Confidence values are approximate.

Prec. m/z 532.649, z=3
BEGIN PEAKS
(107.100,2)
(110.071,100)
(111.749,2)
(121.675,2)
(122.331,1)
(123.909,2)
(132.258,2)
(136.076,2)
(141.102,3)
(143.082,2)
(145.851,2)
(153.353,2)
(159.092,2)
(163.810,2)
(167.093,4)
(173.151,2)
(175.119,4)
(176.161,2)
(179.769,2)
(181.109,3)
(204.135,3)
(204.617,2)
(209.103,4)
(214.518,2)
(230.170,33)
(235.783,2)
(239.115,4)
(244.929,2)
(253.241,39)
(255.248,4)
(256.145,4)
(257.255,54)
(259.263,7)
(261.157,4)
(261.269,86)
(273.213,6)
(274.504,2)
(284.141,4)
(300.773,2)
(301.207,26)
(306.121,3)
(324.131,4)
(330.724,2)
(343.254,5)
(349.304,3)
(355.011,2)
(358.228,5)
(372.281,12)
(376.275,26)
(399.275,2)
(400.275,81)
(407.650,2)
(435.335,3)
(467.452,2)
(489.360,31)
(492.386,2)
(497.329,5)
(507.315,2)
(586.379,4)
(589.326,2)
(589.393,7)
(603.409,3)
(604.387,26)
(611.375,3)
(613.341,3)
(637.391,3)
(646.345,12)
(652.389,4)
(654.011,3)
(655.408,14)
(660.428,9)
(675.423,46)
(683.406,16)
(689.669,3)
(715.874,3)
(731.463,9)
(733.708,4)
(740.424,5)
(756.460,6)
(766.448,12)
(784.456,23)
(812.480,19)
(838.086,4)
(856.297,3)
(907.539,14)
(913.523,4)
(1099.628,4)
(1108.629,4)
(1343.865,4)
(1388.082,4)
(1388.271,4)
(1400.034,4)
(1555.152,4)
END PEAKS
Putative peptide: (tmt)-AVPWTHADIK(tmt) (firm)
Modifications: a TMT 6/10/11-plex tag on the N-terminus and a TMT 6/10/11-plex tag on K10
Chemical formula: C69[13C]8H120N16[15N]2O18
Share of listed intensity explained: 56%
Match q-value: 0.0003
Order not fixed by the main ion series: none
Peak labels:
mz,ion
376.275,y1
489.360,y2
604.387,y3
675.423,y4
812.480,y5
913.523,y6
301.207,b1
400.275,b2
497.329,b3
683.406,b4
784.456,b5
586.379,y3-H2O
766.448,b5-H2O
273.213,a1
372.281,a2
655.408,a4
756.460,a5
181.109,internal HA-CO
209.103,internal HA
239.115,internal TH
256.145,internal PW-CO
284.141,internal PW
324.131,internal HAD
110.071,imm(H)
159.092,imm(W)
230.170,cleaved tag

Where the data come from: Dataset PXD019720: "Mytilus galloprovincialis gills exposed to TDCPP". Source organism: Mytilus galloprovincialis. Recorded for this sample: run type: fraction series; material: gills; mixed conditions: control, solvent control (acetone) and TDCPP 10 µg/L at 7 and 28 days; extract: high pH reversed-phase peptide fraction; fraction: fraction 6. Cleavage enzyme: trypsin. The measurements were made on LTQ Orbitrap Elite.